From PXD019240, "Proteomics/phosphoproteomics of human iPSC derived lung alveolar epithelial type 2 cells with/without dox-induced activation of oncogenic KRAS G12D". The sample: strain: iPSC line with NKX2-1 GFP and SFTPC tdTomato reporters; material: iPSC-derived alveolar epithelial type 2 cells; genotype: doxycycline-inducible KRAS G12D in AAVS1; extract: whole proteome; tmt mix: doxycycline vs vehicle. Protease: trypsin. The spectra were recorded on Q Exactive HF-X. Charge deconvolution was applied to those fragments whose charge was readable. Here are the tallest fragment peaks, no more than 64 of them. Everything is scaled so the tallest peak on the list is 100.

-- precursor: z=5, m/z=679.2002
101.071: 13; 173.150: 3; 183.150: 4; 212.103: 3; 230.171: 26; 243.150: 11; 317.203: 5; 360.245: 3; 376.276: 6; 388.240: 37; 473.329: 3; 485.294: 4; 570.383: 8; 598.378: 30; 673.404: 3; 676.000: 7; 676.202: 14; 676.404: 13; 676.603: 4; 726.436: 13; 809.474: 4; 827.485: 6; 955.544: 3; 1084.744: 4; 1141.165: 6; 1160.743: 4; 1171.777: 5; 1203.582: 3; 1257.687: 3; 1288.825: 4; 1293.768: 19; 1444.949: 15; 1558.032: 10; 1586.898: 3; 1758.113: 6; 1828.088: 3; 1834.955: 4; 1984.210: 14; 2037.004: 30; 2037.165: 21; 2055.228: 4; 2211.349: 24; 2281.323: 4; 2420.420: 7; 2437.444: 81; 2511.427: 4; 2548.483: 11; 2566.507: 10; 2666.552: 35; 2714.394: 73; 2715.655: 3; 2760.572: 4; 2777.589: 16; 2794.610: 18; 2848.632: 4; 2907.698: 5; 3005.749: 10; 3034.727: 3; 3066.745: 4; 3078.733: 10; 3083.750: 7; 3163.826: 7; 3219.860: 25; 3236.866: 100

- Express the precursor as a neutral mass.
  Evaluating 5 × (m/z − 1.00728) gives 3390.965 Da.

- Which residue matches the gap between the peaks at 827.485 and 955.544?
  Observed 128.059, residue mass 128.059, matched to glutamine (Q).

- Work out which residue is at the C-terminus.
  Lysine [K].

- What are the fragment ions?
  101.071	imm. Q
230.171	whole tag
317.203	b1
360.245	a2
376.276	y1
388.240	b2
485.294	b3
570.383	a4
598.378	b4
726.436	b5
809.474	b6-H2O
827.485	b6
955.544	b7
1444.949	y6
1558.032	y7
1758.113	y9
1834.955	b15
1984.210	y11
2211.349	y13
2420.420	y15-NH3
2437.444	y15
2548.483	y16-NH3
2666.552	y17
2777.589	y18-NH3
2794.610	y18
2907.698	y19

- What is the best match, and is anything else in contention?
  [TMT6plex]-SAPIQTQPEARPEAELPK[TMT6plex]K[TMT6plex]QEK[TMT6plex] (confidence 99%)